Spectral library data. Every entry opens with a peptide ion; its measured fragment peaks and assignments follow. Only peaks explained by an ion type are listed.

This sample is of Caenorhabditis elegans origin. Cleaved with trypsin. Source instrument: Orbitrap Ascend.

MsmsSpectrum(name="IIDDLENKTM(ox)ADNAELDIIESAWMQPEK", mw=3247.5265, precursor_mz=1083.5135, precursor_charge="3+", peaks={
    129.102: (6, "y1-H2O"),
    147.113: (11, "y1"),
    199.180: (26, "a2"),
    227.103: (10, "int(PE)"),
    227.175: (12, "b2"),
    276.155: (6, "y2"),
    342.203: (10, "b3"),
    344.145: (7, "int(IDD)"),
    373.208: (100, "y3"),
    457.229: (14, "b4"),
    483.256: (13, "y4-H2O"),
    484.239: (25, "y4-NH3"),
    501.267: (21, "y4"),
    632.306: (18, "y5"),
    699.355: (10, "b6"),
    780.864: (24, "b14++"),
    813.400: (7, "b7"),
    818.386: (46, "y6"),
    836.877: (7, "b15-NH3++"),
    837.383: (14, "b15-NH3++ iso1"),
    845.386: (17, "b15++"),
    889.422: (20, "y7"),
    941.490: (8, "b8"),
    950.436: (7, "b17-H2O++"),
    950.930: (11, "b17-NH3++"),
    951.439: (20, "b17-NH3++ iso1"),
    959.442: (32, "b17++"),
    976.455: (42, "y8"),
    1007.471: (8, "b18-NH3++"),
    1015.985: (10, "b18++"),
    1042.545: (9, "b9"),
    1087.484: (6, "y9-H2O"),
    1105.497: (60, "y9"),
    1171.560: (7, "b10-H2O"),
    1189.573: (10, "b10"),
    1218.582: (60, "y10"),
    1260.609: (8, "b11"),
    1331.674: (16, "y11"),
    1375.633: (11, "b12"),
    1446.695: (24, "y12"),
    1489.694: (6, "b13"),
    1559.782: (14, "y13"),
    1560.774: (16, "y13 iso1"),
    1688.831: (7, "y14")
})
Match probability: 99%

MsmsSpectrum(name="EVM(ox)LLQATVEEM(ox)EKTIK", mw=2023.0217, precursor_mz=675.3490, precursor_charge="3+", peaks={
    129.102: (12, "y1-H2O"),
    130.086: (7, "y1-NH3"),
    147.113: (10, "y1"),
    173.092: (8, "int(AT)"),
    201.123: (55, "a2"),
    214.155: (9, "int(LQ-CO)"),
    229.118: (13, "b2"),
    242.150: (10, "int(LQ)"),
    358.142: (100, "b3-H2O"),
    471.226: (25, "b4-H2O"),
    584.310: (8, "b5-H2O"),
    599.311: (12, "y15+++"),
    612.312: (9, "y10++"),
    647.832: (21, "y11++"),
    679.857: (7, "y12-CH4SO++"),
    702.854: (15, "y12-H2O++"),
    703.347: (26, "y12-NH3++"),
    711.860: (38, "y12++"),
    736.405: (8, "y13-CH4SO++"),
    768.402: (48, "y13++"),
    824.944: (32, "y14++"),
    866.459: (11, "y15-CH4SO++"),
    894.457: (8, "y7"),
    898.461: (29, "y15++"),
    1023.505: (17, "y8"),
    1122.562: (8, "y9"),
    1223.614: (11, "y10"),
    1294.651: (9, "y11")
})
Match probability: 99%

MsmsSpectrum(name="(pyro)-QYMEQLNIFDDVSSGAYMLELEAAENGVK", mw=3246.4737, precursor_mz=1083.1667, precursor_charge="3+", peaks={
    120.081: (11, "immonium F"),
    129.102: (6, "y1-H2O"),
    130.086: (9, "y1-NH3"),
    136.076: (24, "immonium Y"),
    147.113: (13, "y1"),
    228.134: (6, "int(LN)"),
    240.098: (20, "int(EQ-H2O)"),
    243.134: (8, "int(LE)"),
    258.108: (21, "int(EQ)"),
    261.090: (36, "int(ME)"),
    303.203: (13, "y3"),
    356.193: (9, "int(QLN)"),
    371.138: (7, "int(MEQ-H2O)"),
    378.129: (8, "int(FDD)"),
    389.148: (25, "int(MEQ)"),
    400.220: (5, "y4-NH3"),
    406.143: (52, "b3"),
    417.245: (26, "y4"),
    528.277: (7, "y5-H2O"),
    535.185: (43, "b4"),
    546.289: (33, "y5"),
    552.213: (12, "int(YMEQ)"),
    617.326: (50, "y6"),
    645.233: (9, "b5-H2O"),
    663.244: (47, "b5"),
    688.363: (66, "y7"),
    776.329: (59, "b6"),
    800.384: (8, "y8-NH3"),
    817.404: (60, "y8"),
    890.375: (18, "b7"),
    930.489: (55, "y9"),
    985.444: (7, "b8-H2O"),
    986.435: (7, "b8-NH3"),
    1003.455: (100, "b8"),
    1059.531: (70, "y10"),
    1123.019: (8, "y21++"),
    1150.516: (5, "b9"),
    1151.520: (7, "b9 iso1"),
    1155.591: (6, "y11-NH3"),
    1156.596: (7, "y11-NH3 iso1"),
    1172.617: (59, "y11"),
    1303.661: (43, "y12"),
    1466.721: (29, "y13"),
    1537.750: (7, "y14"),
    1538.756: (8, "y14 iso1"),
    1594.776: (12, "y15"),
    1595.787: (14, "y15 iso1"),
    1681.811: (11, "y16"),
    1768.847: (23, "y17")
})
Match probability: 99%

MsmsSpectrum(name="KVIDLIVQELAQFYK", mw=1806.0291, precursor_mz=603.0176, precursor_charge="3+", peaks={
    120.081: (29, "immonium F"),
    129.102: (18, "y1-H2O"),
    136.076: (49, "immonium Y"),
    147.113: (18, "y1"),
    201.123: (29, "int(ID-CO)"),
    229.118: (10, "int(ID)"),
    258.108: (11, "int(QE)"),
    310.175: (12, "y2"),
    342.202: (11, "int(IDL)"),
    457.245: (17, "y3"),
    504.760: (20, "y8-H2O++"),
    569.366: (41, "b5"),
    585.303: (16, "y4"),
    654.453: (13, "a6"),
    656.340: (57, "y5"),
    682.449: (100, "b6"),
    769.423: (46, "y6"),
    781.517: (38, "b7"),
    898.466: (63, "y7"),
    909.572: (10, "b8"),
    1009.498: (30, "y8-NH3"),
    1026.524: (38, "y8"),
    1038.626: (20, "b9"),
    1125.594: (12, "y9")
})
Match probability: 99%

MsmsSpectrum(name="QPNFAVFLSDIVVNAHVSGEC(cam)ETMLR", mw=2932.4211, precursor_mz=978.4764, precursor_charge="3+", peaks={
    110.071: (5, "immonium H"),
    120.081: (5, "immonium F"),
    175.119: (4, "y1"),
    208.108: (8, "b2-H2O"),
    234.124: (8, "int(NF-CO)"),
    262.118: (4, "int(NF)"),
    323.135: (26, "b3-NH3"),
    333.156: (3, "int(NFA)"),
    463.219: (3, "int(FLSD)"),
    470.203: (26, "b4-NH3"),
    520.291: (4, "y4"),
    541.240: (31, "b5-NH3"),
    640.309: (12, "b6-NH3"),
    659.799: (3, "y11++"),
    660.299: (5, "y11++ iso1"),
    752.338: (3, "y13++"),
    752.839: (3, "y13++ iso1"),
    787.385: (4, "b7-NH3"),
    801.870: (5, "y14++"),
    809.365: (4, "y6"),
    851.404: (4, "y15++"),
    868.452: (4, "b16-NH3++"),
    900.458: (3, "b8-NH3"),
    965.462: (3, "y17++"),
    965.963: (7, "y17++ iso1"),
    972.476: (25, "parent-H2O+++"),
    972.812: (100, "parent-NH3+++"),
    995.425: (7, "y8"),
    1008.978: (10, "y18++"),
    1009.478: (22, "y18++ iso1"),
    1065.523: (11, "y19++"),
    1066.021: (22, "y19++ iso1"),
    1082.459: (30, "y9"),
    1101.538: (8, "b10-H2O"),
    1130.547: (4, "y20-NH3++"),
    1139.052: (24, "y20++"),
    1139.555: (53, "y20++ iso1"),
    1181.525: (13, "y10"),
    1188.588: (12, "y21++"),
    1189.091: (25, "y21++ iso1"),
    1214.624: (3, "b11-H2O"),
    1215.619: (4, "b11-H2O iso1"),
    1224.104: (7, "y22++"),
    1313.690: (4, "b12-H2O"),
    1318.592: (15, "y11"),
    1389.625: (8, "y12"),
    1503.666: (11, "y13"),
    1602.736: (7, "y14"),
    1603.744: (10, "y14 iso1"),
    1701.802: (3, "y15"),
    1702.807: (4, "y15 iso1")
})
Match probability: 99%